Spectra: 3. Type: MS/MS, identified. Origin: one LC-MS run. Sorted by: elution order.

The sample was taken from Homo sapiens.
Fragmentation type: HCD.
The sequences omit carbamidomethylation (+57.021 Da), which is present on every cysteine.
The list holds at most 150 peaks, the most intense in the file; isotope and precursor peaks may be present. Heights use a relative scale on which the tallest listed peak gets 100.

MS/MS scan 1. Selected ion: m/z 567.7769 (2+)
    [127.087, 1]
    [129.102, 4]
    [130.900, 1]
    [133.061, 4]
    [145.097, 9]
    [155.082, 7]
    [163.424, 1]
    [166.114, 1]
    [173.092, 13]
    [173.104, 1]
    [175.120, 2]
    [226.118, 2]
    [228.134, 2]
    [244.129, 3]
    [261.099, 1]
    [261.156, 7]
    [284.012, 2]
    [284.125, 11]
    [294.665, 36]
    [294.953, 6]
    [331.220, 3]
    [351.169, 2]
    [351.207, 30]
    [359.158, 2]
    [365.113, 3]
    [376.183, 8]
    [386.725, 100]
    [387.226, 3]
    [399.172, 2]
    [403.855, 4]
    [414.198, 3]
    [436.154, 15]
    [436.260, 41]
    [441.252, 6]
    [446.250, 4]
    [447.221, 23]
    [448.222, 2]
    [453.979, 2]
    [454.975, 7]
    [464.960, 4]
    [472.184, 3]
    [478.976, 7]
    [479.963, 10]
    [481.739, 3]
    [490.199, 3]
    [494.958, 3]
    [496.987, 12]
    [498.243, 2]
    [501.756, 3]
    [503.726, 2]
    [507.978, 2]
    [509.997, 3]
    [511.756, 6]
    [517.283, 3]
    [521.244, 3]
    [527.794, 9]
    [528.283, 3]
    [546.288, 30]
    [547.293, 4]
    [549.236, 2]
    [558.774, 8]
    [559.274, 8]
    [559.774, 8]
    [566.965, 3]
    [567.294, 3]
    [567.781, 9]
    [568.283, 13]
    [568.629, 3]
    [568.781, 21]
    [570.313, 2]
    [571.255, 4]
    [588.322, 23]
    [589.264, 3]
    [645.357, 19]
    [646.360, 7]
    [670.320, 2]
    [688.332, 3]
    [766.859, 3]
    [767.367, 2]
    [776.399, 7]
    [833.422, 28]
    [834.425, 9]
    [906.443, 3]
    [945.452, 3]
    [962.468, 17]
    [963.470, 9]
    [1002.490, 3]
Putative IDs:
#1 ATEGMVVADKN 99%
Fragment ions:
133.06  y1+
261.16  y2+
376.18  y3+
447.22  y4+
546.29  y5+
645.36  y6+
776.40  y7+
833.42  y8+
962.47  y9+
481.74  y9++
173.09  b2+
359.16  b4+
490.20  b5+
589.26  b6+
688.33  b7+
1002.49  b10+
501.76  b10++
244.13  y2-NH3+
528.28  y5-H2O+
155.08  b2-H2O+
284.13  b3-H2O+
472.18  b5-H2O+
571.26  b6-H2O+
670.32  b7-H2O+
145.10  a2+
558.77  precursor-H2O++
567.78  precursor++
448.22  y4+ M+1
547.29  y5+ M+1
559.27  precursor-H2O++ M+1
559.77  precursor-H2O++ M+2
646.36  y6+ M+1
834.43  y8+ M+1
963.47  y9+ M+1

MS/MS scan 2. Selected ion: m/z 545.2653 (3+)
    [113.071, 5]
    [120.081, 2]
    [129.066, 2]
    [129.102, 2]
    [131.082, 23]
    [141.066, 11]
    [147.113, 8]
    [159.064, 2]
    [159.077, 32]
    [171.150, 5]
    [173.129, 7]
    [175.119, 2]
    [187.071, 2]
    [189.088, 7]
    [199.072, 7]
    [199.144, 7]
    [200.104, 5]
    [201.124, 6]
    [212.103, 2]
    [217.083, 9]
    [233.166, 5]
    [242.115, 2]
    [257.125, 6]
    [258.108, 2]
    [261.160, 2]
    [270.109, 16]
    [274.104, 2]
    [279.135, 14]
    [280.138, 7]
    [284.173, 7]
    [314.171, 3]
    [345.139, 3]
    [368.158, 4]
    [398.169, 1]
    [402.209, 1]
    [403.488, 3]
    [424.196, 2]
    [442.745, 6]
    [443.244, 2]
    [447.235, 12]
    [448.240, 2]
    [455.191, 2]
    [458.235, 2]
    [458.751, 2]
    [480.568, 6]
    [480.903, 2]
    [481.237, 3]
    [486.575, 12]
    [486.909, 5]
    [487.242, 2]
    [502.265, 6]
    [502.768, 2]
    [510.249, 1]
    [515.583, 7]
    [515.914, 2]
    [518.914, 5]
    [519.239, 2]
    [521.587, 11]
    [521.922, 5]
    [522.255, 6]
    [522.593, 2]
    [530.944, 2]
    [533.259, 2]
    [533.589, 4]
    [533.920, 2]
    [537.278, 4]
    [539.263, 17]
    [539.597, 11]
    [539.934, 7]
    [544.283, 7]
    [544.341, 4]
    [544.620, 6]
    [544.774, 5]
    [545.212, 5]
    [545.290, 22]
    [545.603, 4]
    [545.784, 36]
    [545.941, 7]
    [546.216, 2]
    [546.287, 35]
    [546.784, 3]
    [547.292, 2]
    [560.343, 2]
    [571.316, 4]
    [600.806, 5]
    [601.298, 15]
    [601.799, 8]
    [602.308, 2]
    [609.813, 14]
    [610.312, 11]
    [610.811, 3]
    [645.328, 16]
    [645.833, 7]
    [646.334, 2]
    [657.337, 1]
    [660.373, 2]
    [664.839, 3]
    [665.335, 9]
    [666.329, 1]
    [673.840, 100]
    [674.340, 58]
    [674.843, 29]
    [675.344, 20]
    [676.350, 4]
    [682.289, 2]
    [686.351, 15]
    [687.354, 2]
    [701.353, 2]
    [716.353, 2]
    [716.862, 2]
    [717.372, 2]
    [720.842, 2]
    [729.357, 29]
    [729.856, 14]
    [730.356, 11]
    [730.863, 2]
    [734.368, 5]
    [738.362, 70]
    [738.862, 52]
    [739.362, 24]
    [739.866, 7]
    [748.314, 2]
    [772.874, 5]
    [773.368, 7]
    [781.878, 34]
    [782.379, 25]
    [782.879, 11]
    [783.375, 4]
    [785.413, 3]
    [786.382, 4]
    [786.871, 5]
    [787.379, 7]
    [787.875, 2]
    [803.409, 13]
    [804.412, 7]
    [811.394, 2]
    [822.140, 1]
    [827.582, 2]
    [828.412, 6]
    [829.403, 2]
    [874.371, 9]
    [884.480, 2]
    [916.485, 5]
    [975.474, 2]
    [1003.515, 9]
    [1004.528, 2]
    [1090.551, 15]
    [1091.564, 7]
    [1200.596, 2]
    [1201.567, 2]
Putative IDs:
#1 ASEGAQSSLQEVYHK 99%
Fragment ions:
147.11  y1+
284.17  y2+
447.24  y3+
803.41  y6+
402.21  y6++
916.49  y7+
458.75  y7++
1003.52  y8+
502.27  y8++
1090.55  y9+
609.81  y10++
645.33  y11++
673.84  y12++
738.36  y13++
781.88  y14++
521.59  y14+++
159.08  b2+
345.14  b4+
129.10  y1-H2O+
657.34  y5-H2O+
786.38  y6-NH3+
1200.60  y10-H2O+
600.81  y10-H2O++
601.30  y10-NH3++
664.84  y12-H2O++
729.36  y13-H2O++
772.87  y14-H2O++
773.37  y14-NH3++
141.07  b2-H2O+
270.11  b3-H2O+
398.17  b5-H2O+
131.08  a2+
539.26  precursor-H2O+++
129.07  int GA
173.13  int SL-CO
187.07  int EG
189.09  int SE-CO
199.07  int SE-H2O
200.10  int AQ
201.12  int SL
217.08  int SE
257.13  int GAQ
258.11  int QE
274.10  int SEG
448.24  y3+ M+1
502.77  y8++ M+1
521.92  y14+++ M+1
522.26  y14+++ M+2
522.59  y14+++ M+3
539.60  precursor-H2O+++ M+1
539.93  precursor-H2O+++ M+2
601.80  y10-NH3++ M+1
610.31  y10++ M+1
610.81  y10++ M+2
645.83  y11++ M+1
646.33  y11++ M+2
674.34  y12++ M+1
674.84  y12++ M+2
675.34  y12++ M+3
729.86  y13-H2O++ M+1
730.36  y13-H2O++ M+2
730.86  y13-H2O++ M+3
738.86  y13++ M+1
739.36  y13++ M+2
739.87  y13++ M+3
782.38  y14++ M+1
782.88  y14++ M+2
783.38  y14++ M+3
804.41  y6+ M+1
1091.56  y9+ M+1

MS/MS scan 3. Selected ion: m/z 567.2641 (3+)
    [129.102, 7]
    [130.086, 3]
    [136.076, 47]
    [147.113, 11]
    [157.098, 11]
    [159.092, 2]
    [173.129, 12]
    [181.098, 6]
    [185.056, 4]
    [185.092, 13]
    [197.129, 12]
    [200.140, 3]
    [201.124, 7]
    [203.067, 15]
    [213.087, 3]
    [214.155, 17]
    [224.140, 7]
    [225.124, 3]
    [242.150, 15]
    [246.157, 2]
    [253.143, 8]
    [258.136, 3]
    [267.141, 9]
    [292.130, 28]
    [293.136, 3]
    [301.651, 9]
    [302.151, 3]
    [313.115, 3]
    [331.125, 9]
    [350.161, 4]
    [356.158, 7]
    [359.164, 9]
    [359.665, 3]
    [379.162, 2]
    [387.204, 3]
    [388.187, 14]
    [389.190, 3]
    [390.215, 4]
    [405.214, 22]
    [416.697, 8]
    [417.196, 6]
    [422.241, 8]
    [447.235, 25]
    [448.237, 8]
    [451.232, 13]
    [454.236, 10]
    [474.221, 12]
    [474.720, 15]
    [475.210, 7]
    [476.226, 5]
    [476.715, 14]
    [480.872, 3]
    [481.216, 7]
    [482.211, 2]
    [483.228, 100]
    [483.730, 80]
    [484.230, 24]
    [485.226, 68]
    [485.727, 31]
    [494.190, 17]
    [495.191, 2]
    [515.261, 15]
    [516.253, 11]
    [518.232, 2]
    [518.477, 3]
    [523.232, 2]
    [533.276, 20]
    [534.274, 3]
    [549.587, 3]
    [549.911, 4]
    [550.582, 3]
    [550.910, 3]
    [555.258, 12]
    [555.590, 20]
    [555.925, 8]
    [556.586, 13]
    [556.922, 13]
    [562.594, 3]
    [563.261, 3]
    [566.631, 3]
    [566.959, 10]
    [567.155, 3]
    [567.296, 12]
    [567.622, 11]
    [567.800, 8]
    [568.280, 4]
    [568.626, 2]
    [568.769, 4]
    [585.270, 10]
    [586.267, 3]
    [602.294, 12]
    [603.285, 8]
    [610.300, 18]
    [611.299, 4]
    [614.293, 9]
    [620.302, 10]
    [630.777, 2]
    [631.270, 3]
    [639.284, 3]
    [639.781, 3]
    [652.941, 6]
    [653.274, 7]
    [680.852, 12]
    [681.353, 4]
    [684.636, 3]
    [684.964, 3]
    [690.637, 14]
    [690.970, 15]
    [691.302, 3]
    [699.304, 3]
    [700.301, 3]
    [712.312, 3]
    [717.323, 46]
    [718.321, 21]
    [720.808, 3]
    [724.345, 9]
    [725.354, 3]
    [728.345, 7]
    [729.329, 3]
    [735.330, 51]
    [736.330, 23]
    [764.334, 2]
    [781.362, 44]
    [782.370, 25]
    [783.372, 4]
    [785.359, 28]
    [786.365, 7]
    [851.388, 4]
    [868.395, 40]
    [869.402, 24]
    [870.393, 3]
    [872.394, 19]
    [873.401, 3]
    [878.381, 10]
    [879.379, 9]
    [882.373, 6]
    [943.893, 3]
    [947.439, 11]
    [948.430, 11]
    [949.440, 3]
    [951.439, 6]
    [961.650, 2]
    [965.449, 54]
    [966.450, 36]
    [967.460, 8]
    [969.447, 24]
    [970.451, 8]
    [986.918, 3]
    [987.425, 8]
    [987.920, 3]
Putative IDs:
#1 QLYQSDPSGNYGGWK 99%
Fragment ions:
147.11  y1+
390.22  y3+
447.24  y4+
610.30  y5+
724.35  y6+
781.36  y7+
868.40  y8+
965.45  y9+
483.23  y9++
242.15  b2+
405.21  b3+
533.28  b4+
620.30  b5+
735.33  b6+
129.10  y1-H2O+
130.09  y1-NH3+
764.33  y7-NH3+
947.44  y9-H2O+
948.43  y9-NH3+
474.22  y9-H2O++
474.72  y9-NH3++
639.28  y12-H2O++
720.81  y13-H2O++
224.14  b2-H2O+
225.12  b2-NH3+
387.20  b3-H2O+
388.19  b3-NH3+
515.26  b4-H2O+
602.29  b5-H2O+
603.29  b5-NH3+
717.32  b6-H2O+
214.16  a2+
157.10  int PS-CO
185.06  int SD-H2O
185.09  int PS
203.07  int SD
213.09  int DP
292.13  int YQ
313.12  int QSD-H2O
331.13  int QSD
356.16  int PSGN
379.16  int YQS
494.19  int YQSD
136.08  immonium Y
159.09  immonium W
293.14  int YQ M+1
389.19  b3-NH3+ M+1
448.24  y4+ M+1
483.73  y9++ M+1
484.23  y9++ M+2
495.19  int YQSD M+1
611.30  y5+ M+1
639.78  y12-H2O++ M+1
718.32  b6-H2O+ M+1
725.35  y6+ M+1
736.33  b6+ M+1
782.37  y7+ M+1
783.37  y7+ M+2
869.40  y8+ M+1
949.44  y9-NH3+ M+1
966.45  y9+ M+1
967.46  y9+ M+2